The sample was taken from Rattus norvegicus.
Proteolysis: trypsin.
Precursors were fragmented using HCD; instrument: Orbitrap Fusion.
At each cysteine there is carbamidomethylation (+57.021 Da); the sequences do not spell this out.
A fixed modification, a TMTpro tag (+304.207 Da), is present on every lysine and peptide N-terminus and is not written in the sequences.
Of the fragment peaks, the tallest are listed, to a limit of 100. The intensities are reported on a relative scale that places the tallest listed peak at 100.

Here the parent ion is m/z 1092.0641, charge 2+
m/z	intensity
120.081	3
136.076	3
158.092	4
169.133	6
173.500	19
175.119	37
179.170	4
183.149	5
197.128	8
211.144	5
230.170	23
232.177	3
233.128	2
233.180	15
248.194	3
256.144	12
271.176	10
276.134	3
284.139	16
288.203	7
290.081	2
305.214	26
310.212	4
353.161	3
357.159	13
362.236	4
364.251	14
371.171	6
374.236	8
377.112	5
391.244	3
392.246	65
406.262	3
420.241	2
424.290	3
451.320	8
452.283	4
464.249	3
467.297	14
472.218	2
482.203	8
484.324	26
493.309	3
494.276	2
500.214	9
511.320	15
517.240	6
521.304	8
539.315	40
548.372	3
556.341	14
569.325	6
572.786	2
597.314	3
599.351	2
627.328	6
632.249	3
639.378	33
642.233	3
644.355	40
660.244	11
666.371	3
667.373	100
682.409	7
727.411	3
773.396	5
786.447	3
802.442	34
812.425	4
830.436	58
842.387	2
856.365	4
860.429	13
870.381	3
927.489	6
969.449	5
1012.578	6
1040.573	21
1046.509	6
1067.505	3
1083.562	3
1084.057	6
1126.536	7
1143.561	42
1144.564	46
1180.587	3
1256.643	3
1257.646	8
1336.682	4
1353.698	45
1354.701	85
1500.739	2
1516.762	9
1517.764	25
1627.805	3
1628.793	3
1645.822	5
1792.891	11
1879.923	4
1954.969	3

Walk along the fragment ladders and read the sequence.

The precursor ion (m/z 1092.0641, charge 2+) has a neutral mass of 2182.114 Da.

The y series is read from the C-terminus and starts from water plus a proton (19.018):
y1 175.119: +156.101 = R
y2 288.203: +113.084 = L/I
y4 484.324: +196.121 = a gap that could be P + V
y5 644.355: +160.031 = C(+57.02)
y6 773.396: +129.041 = E
y7 860.429: +87.033 = S
y8 1046.509: +186.080 = W
y9 1143.561: +97.052 = P
y10 1256.643: +113.082 = L/I
y11 1353.698: +97.055 = P
y12 1516.762: +163.064 = Y
Gap from the last y ion to MH+: 666.36 = an unassigned stretch

With a proton (1.007) as the starting point, the b ladder from the N-terminus reads:
b1 392.246: +391.239 = S with the terminal +304.21
b2 539.315: +147.069 = F
b3 667.373: +128.058 = Q
b4 830.436: +163.063 = Y
b5 927.489: +97.053 = P
b6 1040.573: +113.084 = L/I

What the steps support is SFQYPLPWSEC(196.121 Da)LR; they leave the rest open. I and L are not distinguished.

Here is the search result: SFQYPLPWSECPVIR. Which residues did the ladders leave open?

196.121 = PV (calculated 196.121)
Calculated mass 2182.121 Da; observed 2182.114 Da.

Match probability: 0.99
Annotation:
* 667.37 = b3
* 392.25 = b1
* 830.44 = b4
* 1144.56 = y9+i
* 1353.70 = y11
* 1143.56 = y9
* 539.32 = b2
* 644.36 = y5
* 175.12 = y1
* 802.44 = a4
* 639.38 = a3
* 484.32 = y4
* 305.21 = whole tag
* 1040.57 = b6
* 284.14 = internal-PW
* 511.32 = a2
* 467.30 = y4-NH3
* 364.25 = a1
* 357.16 = internal-CPV
* 860.43 = y7
* 256.14 = internal-PW-CO
* 660.24 = internal-PWSEC
* 271.18 = y2-NH3
* 1516.76 = y12
* 500.21 = internal-PWSE
* 521.30 = b2-H2O
* 197.13 = internal-PV
* 288.20 = y2
* 1126.54 = y9-NH3
* 169.13 = internal-PV-CO
* 1084.06 = prec-NH3(2+)+i
* 371.17 = internal-PWS
* 627.33 = y5-NH3
* 1012.58 = a6
* 1046.51 = y8
* 927.49 = b5
* 377.11 = internal-SEC
* 183.15 = internal-PL-CO
* 211.14 = internal-PL
* 773.40 = y6
* 158.09 = y1-NH3
* 310.21 = internal-PVI
* 812.43 = b4-H2O
* 1336.68 = y11-NH3
* 1256.64 = y10
* 276.13 = internal-FQ
* 1083.56 = prec-NH3(2+)
* 120.08 = imm. F
* 136.08 = imm. Y
* 1627.81 = y13-NH3
* 353.16 = internal-PWS-H2O
* 494.28 = internal-PLPW
* 290.08 = internal-EC